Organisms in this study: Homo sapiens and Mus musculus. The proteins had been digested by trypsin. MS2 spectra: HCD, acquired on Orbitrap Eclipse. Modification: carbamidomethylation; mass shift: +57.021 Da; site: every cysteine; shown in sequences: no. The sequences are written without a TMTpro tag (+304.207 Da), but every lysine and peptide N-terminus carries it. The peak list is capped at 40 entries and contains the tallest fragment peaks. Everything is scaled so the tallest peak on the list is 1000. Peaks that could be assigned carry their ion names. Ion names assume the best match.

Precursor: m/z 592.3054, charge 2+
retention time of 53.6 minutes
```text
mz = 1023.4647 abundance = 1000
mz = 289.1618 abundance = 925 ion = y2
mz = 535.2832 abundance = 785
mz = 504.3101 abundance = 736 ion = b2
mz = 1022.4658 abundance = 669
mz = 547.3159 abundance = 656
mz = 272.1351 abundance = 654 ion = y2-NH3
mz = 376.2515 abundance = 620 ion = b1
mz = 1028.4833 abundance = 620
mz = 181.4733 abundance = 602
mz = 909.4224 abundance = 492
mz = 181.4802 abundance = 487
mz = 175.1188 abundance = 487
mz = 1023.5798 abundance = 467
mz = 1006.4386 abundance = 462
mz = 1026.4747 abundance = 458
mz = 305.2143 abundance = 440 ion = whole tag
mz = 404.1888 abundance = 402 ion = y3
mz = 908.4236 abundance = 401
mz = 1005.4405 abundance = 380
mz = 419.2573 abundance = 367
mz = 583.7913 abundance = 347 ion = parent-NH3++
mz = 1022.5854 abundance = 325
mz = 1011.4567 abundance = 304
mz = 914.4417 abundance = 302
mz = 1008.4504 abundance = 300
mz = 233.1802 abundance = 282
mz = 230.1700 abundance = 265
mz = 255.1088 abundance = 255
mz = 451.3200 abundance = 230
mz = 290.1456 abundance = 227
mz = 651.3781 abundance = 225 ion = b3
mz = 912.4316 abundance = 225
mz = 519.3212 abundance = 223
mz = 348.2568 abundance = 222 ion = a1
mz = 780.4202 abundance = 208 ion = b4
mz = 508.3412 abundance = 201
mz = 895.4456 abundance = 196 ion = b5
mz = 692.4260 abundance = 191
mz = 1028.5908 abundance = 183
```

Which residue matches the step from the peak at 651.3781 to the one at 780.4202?
With a residue mass of 129.0426, glutamate (E) matches the gap of 129.0421.

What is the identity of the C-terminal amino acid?
Asparagine [N].

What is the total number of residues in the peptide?
Length: 7 residues.

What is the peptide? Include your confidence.
#1 AQFEDRN 99%

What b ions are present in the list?
b1, b2, b3, b4 and b5.